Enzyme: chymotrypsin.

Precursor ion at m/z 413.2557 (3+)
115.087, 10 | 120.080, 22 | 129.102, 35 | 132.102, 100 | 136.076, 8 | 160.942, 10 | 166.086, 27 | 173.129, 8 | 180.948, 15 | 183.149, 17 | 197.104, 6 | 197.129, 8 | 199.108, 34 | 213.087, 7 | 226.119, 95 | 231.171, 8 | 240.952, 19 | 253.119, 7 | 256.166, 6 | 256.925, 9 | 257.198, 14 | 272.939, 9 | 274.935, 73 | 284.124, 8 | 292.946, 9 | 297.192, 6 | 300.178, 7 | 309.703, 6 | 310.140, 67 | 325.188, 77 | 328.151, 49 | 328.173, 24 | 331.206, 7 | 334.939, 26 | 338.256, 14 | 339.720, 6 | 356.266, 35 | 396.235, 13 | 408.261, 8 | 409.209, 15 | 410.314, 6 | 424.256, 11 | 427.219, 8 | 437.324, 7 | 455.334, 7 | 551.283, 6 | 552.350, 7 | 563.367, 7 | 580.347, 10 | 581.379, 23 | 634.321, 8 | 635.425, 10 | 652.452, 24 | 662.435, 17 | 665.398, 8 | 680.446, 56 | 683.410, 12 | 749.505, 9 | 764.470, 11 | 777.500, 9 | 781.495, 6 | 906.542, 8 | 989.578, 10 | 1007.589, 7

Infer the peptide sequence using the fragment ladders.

Since the precursor at m/z 413.2557 has charge 3+, its neutral mass is 1236.745 Da.

b-ion series, N-terminus onward, starting at 1.007 (a proton):
b2 257.198: +256.191 = a gap consistent with K + K
b3 356.266: +99.068 = V
b5 581.379: +225.113 = a gap that fits P + Q (order open)
b6 680.446: +99.067 = V
b7 777.500: +97.054 = P
b8 906.542: +129.042 = E
b9 1007.589: +101.047 = T
From the final b ion to the full peptide (MH+, water subtracted): 212.15 = a gap that fits L/I + V (order open)

What the steps support is [gap 256.191]V[gap 225.113]VPET[gap 212.15]; they leave the rest open.

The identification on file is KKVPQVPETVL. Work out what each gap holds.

256.191: KK, 256.190 by calculation
225.113: PQ, 225.111 by calculation
212.15: VL, 212.152 by calculation
The whole peptide comes to 1236.744 Da, against 1236.745 measured.

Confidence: secure, 99%
Peak labels: b2++ (129.102); y1 (132.102); y2 (231.171); b2 (257.198); int. PET-H2O (310.140); int. VPQ (325.188); int. PET (328.151); b3-H2O (338.256); b3 (356.266); int. VPQV (424.256); int. VPET (427.219); int. PQVPE (551.283); b5-H2O (563.367); b5 (581.379); a6 (652.452); b6-H2O (662.435); b6 (680.446); a7 (749.505); b7 (777.500); b8 (906.542); b9-H2O (989.578); b9 (1007.589)